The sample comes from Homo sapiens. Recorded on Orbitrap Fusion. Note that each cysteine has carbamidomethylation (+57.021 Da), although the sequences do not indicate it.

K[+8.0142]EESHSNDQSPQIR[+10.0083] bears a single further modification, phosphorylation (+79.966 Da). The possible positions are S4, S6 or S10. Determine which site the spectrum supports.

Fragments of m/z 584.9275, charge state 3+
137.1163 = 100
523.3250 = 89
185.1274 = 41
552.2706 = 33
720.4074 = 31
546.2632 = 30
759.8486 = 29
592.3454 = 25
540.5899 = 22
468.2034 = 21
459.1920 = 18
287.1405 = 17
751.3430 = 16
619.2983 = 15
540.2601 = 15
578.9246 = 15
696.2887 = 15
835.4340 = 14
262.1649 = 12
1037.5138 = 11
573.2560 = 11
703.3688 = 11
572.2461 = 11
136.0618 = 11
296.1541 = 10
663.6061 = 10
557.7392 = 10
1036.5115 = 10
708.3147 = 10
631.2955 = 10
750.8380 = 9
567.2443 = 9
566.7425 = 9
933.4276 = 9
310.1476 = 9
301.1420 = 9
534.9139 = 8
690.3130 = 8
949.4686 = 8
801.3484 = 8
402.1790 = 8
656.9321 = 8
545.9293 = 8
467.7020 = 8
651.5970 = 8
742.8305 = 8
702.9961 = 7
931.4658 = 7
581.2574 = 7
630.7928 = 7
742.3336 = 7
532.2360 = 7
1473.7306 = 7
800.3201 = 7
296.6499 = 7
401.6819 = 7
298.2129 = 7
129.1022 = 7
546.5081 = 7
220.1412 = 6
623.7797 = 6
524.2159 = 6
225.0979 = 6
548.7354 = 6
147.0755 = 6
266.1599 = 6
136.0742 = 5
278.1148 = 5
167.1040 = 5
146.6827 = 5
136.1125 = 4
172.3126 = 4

ion(s): b8++ at 468.2034, y5 at 690.3130 and y7 at 933.4276 | fits: S10 | does not fit: S6. b8++ at 468.2034, b5 at 619.2983 and y7 at 933.4276 can be explained by S10 but not by S4. The modification is located at S10, i.e. K[+8.0142]EESHSNDQS[+79.9663]PQIR[+10.0083].

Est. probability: 0.99
Ions assigned: y1 185.13 | int SH 225.10 | y4++ 262.16 | b2 266.16 | y2 298.21 | b5-H2O++ 301.14 | b5++ 310.15 | b7-H2O++ 401.68 | b7-NH3++ 402.18 | b8-H2O++ 459.19 | b8++ 468.20 | y4 523.33 | y8++ 524.22 | b9++ 532.24 | precursor-H3PO4+++ 552.27 | b10-H3PO4++ 566.74 | b10-H3PO4++ isotope 567.24 | precursor-H2O+++ 578.92 | y5-H3PO4 592.35 | b5 619.30 | y11-H3PO4++ 630.79 | y11-H3PO4++ isotope 631.30 | y5 690.31 | y6-H3PO4 720.41 | y13-H3PO4++ 759.85 | y13-NH3++ 800.32 | y6-NH3 801.35 | y7-H3PO4 835.43 | y7 933.43 | y8-H3PO4 949.47 | y9-H3PO4 1036.51 | y9-H3PO4 isotope 1037.51